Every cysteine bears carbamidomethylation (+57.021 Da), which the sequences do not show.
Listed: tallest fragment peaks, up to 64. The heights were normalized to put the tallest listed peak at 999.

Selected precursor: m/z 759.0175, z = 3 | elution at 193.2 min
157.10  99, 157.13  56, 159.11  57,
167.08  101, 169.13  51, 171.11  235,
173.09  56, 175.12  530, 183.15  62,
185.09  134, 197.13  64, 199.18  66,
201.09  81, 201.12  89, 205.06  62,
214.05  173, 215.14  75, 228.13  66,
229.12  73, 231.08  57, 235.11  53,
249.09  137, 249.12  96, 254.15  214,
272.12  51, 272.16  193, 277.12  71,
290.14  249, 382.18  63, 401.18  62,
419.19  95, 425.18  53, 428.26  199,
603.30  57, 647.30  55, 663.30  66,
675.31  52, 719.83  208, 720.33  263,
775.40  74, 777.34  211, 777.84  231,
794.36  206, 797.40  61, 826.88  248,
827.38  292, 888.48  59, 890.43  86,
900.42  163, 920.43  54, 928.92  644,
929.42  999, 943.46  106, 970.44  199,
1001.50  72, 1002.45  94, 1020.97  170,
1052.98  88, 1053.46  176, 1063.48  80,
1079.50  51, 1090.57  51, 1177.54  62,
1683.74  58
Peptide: GITM(+15.99)GFVDLMREDFVEEDR - very strong
Mods: oxidation on M4
Molecular formula: C97H151N25O34S2
Calculated mass: 2274.0297 Da
Precursor error: +0.4 ppm
Intensity explained: 71%
Bonds covered: 12 of 18
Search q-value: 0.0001
Explained peaks: b2 = 171.11 | y1 = 175.12 | internal IT-H2O = 197.13 | internal DL-CO = 201.12 | internal M(+15.99)G = 205.06 | internal IT = 215.14 | internal DL = 229.12 | internal TM(+15.99)-H2O = 231.08 | internal TM(+15.99) = 249.09 | b3-H2O = 254.15 | b3 = 272.16 | y2 = 290.14 | b4-H2O = 401.18 | b4 = 419.19 | y5 = 647.30 | b12-NH3^2+ = 675.31 | y11^2+ = 719.83 | y11^2+ 13C = 720.33 | y12^2+ = 777.34 | y12^2+ 13C = 777.84 | y6 = 794.36 | y13^2+ = 826.88 | y13^2+ 13C = 827.38 | y14^2+ = 900.42 | b16^2+ = 928.92 | b16^2+ 13C = 929.42 | y16-CH4SO^2+ = 970.44 | y16^2+ = 1002.45 | y17-CH4SO^2+ = 1020.97 | y17^2+ = 1052.98 | b10-H2O = 1063.48

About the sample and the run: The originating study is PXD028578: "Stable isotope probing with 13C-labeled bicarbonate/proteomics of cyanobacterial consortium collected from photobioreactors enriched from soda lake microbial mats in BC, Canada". Cell pellets lysed in SDT buffer with bead beating and heating; FASP tryptic digestion; nanoLC on 50 cm PepMap C18 column, 260 min gradient, Q Exactive Plus Orbitrap; 13C/12C of peptides by Calis-p. Enzymatic digestion was performed using trypsin. Fragmented using HCD.